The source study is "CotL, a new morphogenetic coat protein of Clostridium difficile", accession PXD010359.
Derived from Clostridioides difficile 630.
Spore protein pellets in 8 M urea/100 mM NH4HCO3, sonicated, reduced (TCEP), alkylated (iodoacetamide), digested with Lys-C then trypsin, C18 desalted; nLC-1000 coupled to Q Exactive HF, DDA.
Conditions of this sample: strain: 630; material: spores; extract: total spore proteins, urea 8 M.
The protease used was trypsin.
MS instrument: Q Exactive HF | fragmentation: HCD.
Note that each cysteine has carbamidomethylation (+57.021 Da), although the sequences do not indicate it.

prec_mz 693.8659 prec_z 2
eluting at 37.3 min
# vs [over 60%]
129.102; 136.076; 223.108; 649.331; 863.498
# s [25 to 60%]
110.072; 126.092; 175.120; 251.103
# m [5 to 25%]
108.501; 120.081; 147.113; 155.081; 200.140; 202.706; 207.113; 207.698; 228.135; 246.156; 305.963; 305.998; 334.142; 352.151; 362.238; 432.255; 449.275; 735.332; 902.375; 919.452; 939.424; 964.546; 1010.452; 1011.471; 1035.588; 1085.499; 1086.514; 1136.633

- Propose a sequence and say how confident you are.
  SYTATPGFISSKK
Confidence: high

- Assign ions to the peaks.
  120.081 = Imm-F, 129.102 = y1-H2O, 136.076 = Imm-Y, 147.113 = y1, 155.081 = internal PG, 223.108 = a2, 251.103 = b2, 334.142 = b3-H2O, 352.151 = b3, 362.238 = y3, 432.255 = y8++, 449.275 = y4, 863.498 = y8, 964.546 = y9, 1035.588 = y10, 1136.633 = y11